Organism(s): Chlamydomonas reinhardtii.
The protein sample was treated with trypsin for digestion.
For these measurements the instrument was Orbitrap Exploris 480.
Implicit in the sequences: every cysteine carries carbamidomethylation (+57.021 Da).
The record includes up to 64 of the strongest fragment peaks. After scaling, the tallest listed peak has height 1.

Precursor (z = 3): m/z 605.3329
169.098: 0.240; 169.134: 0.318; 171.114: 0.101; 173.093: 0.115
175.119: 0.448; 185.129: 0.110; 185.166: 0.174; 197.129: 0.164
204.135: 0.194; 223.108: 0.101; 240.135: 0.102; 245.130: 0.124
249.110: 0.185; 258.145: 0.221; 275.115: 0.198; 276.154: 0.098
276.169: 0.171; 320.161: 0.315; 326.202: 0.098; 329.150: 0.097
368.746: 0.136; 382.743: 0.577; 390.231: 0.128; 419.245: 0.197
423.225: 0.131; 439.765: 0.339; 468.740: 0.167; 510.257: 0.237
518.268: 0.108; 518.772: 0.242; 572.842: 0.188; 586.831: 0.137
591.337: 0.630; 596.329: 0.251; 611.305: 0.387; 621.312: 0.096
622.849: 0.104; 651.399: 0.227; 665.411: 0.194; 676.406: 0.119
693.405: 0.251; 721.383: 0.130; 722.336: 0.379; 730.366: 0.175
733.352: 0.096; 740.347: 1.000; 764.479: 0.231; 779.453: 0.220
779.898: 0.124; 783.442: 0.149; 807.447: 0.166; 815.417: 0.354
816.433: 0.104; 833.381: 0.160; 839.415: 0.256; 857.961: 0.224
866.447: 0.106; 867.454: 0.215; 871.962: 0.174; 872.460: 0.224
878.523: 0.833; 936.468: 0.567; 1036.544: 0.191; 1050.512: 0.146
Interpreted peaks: y6 at 740.35, b8 at 878.52, b7(2+) at 382.74, y8 at 936.47, y5 at 611.31, y6-H2O at 722.34, b8(2+) at 439.77, y7 at 839.42, y4 at 510.26, b7 at 764.48, y15(2+) at 857.96, y2-H2O at 258.15, y8(2+) at 468.74, y9 at 1050.51, y3 at 423.23, y2 at 276.15
Hits: {"VKIAVD(-h2o)RNPVETSFEK": "fair"}
Measured neutral mass: 1812.977 Da